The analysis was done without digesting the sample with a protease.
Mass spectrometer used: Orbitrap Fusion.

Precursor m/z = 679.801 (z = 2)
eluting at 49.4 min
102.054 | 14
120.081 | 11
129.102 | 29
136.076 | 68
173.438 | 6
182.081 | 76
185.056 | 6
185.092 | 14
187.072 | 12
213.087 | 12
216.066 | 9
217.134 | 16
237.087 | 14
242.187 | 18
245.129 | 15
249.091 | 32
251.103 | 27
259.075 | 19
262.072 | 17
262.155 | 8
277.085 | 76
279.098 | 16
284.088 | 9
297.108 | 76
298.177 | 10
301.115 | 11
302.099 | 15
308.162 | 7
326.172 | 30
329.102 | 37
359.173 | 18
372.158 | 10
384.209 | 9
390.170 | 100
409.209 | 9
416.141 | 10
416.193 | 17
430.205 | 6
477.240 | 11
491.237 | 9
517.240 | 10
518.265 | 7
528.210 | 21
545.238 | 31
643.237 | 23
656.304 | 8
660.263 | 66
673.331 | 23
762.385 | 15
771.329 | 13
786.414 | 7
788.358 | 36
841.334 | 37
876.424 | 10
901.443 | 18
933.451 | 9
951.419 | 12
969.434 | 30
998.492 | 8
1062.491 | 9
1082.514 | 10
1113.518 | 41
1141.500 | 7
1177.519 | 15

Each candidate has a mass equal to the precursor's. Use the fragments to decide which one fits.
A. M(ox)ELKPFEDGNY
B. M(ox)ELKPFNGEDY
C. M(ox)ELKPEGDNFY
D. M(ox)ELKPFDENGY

B (M(ox)ELKPFNGEDY). Tally of matched b and y ions: 10 for A, 14 for B, 9 for C and 10 for D.

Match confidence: firm
Interpreted peaks: y1 182.08; y2 297.11; y7 841.33; y8 969.43; y9 1082.51; b2 277.09; b3 390.17; b4 518.27; b5²⁺ 308.16; b6 762.39; b7 876.42; b8 933.45; b9 1062.49; b10 1177.52; y2-H2O 279.10; y8-H2O 951.42; b2-CH4SO 213.09; b2-H2O 259.08; b3-CH4SO 326.17; b3-H2O 372.16; b7-NH3²⁺ 430.21; b9-CH4SO 998.49; b10-CH4SO 1113.52; a2 249.09; GE internal 187.07; PF-CO internal 217.13; LK internal 242.19; PF internal 245.13; GED-H2O internal 284.09; NGE internal 301.12; GED internal 302.10; PFN internal 359.17; NGED internal 416.14; PFNG internal 416.19; PFNGE internal 545.24; PFNGED internal 660.26; imm. E 102.05; imm. F 120.08; imm. Y 136.08